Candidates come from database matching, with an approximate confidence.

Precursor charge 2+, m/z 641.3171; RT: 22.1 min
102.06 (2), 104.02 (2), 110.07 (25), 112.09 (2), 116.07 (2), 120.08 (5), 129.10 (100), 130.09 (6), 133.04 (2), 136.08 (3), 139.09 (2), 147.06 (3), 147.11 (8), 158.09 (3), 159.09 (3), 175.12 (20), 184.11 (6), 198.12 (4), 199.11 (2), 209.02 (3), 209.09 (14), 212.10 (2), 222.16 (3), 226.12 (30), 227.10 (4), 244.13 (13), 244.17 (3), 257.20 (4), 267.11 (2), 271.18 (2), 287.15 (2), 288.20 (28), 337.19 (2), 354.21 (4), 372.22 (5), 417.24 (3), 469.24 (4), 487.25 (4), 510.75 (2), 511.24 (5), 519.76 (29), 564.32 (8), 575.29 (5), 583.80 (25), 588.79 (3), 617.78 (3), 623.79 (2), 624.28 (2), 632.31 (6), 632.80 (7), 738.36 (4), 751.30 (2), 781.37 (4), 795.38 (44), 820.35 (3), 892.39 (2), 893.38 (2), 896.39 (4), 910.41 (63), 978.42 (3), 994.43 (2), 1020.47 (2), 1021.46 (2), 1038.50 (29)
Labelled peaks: 175.12 y1, 288.20 y2, 417.24 y3, 564.32 y4, 738.36 y5, 795.38 y6, 910.41 y7, 1038.50 y8, 519.76 y8 2+, 583.80 y9 2+, 244.13 b2, 372.22 b3, 487.25 b4, 994.43 b8, 158.09 y1-NH3, 271.18 y2-NH3, 893.38 y7-NH3, 510.75 y8-H2O 2+, 511.24 y8-NH3 2+, 575.29 y9-NH3 2+, 226.12 b2-H2O, 227.10 b2-NH3, 354.21 b3-H2O, 469.24 b4-H2O, 632.31 prec-H2O 2+, 632.80 prec-NH3 2+, 257.20 int(KK), 102.06 imm. E, 112.09 imm. R-NH3, 120.08 imm. F
Likeliest peptide: DKKDGC[Propionamide]FELR, probability 90%
Modified residues: propionamide on C6 | Matched intensity: 61% | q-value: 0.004 | Source protein: Uncharacterized protein (M514_10152, A0A085N0C9) | Residues: 259-268 | Taxon: Trichuris suis

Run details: The sample was prepared from Trichuris suis. Proteolysis was carried out with trypsin. The mass spectrometer used for acquisition was Q Exactive.